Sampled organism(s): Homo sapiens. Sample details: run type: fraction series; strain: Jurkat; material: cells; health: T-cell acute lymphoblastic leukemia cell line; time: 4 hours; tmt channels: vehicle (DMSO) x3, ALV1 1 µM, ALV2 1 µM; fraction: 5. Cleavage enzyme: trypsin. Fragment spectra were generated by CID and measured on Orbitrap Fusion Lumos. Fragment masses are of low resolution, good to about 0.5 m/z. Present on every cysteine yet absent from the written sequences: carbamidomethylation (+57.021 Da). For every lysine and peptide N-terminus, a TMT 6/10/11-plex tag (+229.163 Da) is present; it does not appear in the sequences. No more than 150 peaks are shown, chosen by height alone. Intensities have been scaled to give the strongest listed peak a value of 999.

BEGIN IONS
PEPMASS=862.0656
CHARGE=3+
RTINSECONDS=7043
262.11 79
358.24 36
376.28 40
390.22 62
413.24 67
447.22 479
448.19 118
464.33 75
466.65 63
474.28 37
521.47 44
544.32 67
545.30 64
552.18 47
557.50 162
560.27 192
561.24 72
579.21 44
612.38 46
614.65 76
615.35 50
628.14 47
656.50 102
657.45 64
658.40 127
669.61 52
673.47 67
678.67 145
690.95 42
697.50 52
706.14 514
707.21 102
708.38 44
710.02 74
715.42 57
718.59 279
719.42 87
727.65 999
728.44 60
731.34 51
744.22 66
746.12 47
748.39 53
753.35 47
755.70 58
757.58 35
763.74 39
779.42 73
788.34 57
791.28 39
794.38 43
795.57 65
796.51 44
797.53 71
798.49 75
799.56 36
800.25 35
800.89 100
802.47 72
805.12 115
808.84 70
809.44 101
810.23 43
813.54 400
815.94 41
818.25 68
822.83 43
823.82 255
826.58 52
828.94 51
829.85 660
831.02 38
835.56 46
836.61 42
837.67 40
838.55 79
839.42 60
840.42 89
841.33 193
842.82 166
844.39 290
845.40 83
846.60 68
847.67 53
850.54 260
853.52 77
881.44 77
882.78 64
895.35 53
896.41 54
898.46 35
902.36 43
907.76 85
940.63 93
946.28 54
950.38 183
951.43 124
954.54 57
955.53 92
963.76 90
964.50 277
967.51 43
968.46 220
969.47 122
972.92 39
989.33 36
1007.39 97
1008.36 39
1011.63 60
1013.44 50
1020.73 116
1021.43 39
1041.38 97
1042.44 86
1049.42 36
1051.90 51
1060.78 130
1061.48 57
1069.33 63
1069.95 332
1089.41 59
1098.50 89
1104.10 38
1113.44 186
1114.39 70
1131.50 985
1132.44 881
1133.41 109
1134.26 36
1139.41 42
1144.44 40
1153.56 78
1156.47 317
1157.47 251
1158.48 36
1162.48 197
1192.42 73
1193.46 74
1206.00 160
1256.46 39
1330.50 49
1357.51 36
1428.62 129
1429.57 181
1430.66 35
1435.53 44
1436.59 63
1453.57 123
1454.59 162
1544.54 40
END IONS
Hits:
1) FQSDSSSYPTVDSNS[Phospho]LLGQSR (90%)
2) FQSDSSSYPTVDS[Phospho]NSLLGQSR (10%)
Same sequence; the site is what is uncertain.
Calculated mass: 2583.1693 Da; Mass error: +2.2 ppm; Cleavages seen: 13 of 20; Species: Homo sapiens; Neutral mass: 2583.175 Da; Order taken from the database: F1-S5, P9-V11, S13-N14
Assigned peaks, assuming the first:
262.11: y2
390.22: y3
447.22: y4
560.27: y5
673.47: y6
840.42: y7
1041.38: y9
1156.47: y10
1453.57: y13
727.65: y13²⁺
808.84: y14²⁺
794.38: b5
881.44: b6
968.46: b7
1131.50: b8
1428.62: b11
1069.95: b17²⁺
1162.48: b19²⁺
1206.00: b20²⁺
950.38: b7-H2O
706.14: b11-H2O²⁺
1020.73: b17-H3PO4²⁺
678.67: y12²⁺ or y13-H3PO4²⁺
1113.44: b8-H2O or b19-H3PO4²⁺
829.85: precursor-H3PO4³⁺
448.19: y4 M+1
561.24: y5 M+1
969.47: b7 M+1
1132.44: b8 M+1
1157.47: y10 M+1